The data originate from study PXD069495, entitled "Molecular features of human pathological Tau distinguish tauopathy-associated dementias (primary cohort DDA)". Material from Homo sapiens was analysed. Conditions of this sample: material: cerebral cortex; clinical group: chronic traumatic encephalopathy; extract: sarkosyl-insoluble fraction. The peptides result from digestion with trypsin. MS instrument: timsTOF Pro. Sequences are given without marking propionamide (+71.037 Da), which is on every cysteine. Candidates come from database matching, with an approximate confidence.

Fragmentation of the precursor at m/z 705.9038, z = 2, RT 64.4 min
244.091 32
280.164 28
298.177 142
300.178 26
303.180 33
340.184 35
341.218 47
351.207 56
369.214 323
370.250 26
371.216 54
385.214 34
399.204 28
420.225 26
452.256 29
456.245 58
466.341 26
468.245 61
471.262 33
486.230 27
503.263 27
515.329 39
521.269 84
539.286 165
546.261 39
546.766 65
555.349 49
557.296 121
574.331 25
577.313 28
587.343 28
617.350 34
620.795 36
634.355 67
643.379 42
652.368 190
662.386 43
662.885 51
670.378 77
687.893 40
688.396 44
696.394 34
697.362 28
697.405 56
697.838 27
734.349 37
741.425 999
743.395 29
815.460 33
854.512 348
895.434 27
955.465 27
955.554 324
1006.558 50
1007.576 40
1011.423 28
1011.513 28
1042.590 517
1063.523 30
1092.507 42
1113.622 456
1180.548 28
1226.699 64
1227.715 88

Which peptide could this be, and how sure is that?
- SPIASTLPELVQR - 0.99

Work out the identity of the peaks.
ion	m/z
b3-H2O	280.164
b3	298.177
y2	303.180
a4	341.218
b4-H2O	351.207
b4	369.214
y6(2+)	371.216
y3-NH3	385.214
b5	456.245
y4	515.329
b6-H2O	539.286
b6	557.296
b7-H2O	652.368
y12(2+)	662.386
y12(2+) iso1	662.885
b7	670.378
y6	741.425
y7	854.512
y8	955.554
y9	1042.590
y10	1113.622
y11	1226.699

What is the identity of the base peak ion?
mz=741.425; ion=y6; description=the last 6 residues (PELVQR), charge 1+

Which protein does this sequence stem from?
Dynactin subunit 2 (DCTN2, Q13561), residues 320 to 332.